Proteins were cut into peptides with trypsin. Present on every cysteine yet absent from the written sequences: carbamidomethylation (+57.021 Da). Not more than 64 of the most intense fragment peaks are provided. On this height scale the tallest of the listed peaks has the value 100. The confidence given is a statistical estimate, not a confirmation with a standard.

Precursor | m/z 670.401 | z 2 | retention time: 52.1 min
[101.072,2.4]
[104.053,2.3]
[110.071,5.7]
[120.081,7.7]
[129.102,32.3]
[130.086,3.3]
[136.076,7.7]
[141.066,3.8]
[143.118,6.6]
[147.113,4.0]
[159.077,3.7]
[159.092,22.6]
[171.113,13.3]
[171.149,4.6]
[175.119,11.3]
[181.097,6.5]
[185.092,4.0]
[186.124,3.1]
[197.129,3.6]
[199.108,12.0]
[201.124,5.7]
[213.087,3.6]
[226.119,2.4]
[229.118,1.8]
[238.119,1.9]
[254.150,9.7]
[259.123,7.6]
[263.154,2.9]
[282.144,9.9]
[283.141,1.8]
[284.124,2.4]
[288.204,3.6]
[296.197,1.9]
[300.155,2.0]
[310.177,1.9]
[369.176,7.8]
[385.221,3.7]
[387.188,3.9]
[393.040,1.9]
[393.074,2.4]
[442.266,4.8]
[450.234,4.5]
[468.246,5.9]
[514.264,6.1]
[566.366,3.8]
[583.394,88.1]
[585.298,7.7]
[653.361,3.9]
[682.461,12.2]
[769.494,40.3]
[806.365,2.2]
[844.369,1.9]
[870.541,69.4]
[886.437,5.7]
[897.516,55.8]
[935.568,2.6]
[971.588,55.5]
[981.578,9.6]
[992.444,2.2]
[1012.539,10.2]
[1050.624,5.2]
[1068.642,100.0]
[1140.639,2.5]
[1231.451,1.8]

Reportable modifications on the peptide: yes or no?
No modification to report.

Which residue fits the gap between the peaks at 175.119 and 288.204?
The match is leucine or isoleucine (L/I): gap 113.085, residue mass 113.084.

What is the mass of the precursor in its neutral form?
Take the m/z, subtract 1.00728, multiply what remains by 2, and you get 1338.787 Da.

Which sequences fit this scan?
GTLPTTSVPVVLR [99%]

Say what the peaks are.
1068.642  y10
583.394  y5
870.541  y8
971.588  y9
769.494  y7
171.113  PT-CO internal
682.461  y6
199.108  PT internal
175.119  y1
282.144  PTT-H2O internal
254.150  b3-H2O
181.097  PT-H2O internal
1050.624  y10-H2O
387.188  PTTS internal
141.066  b2-H2O
566.366  y5-NH3
159.077  b2
197.129  VP internal
288.204  y2
300.155  PTT internal
296.197  VPV internal

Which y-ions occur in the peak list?
y1, y2, y5, y6, y7, y8, y9 and y10.

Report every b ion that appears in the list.
b2.

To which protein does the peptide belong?
Translation initiation factor eIF2B subunit delta (A0A5K4EVN4), residues 525 to 537; the same sequence is also encoded elsewhere (other genes: 2).

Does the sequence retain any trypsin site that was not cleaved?
No, none.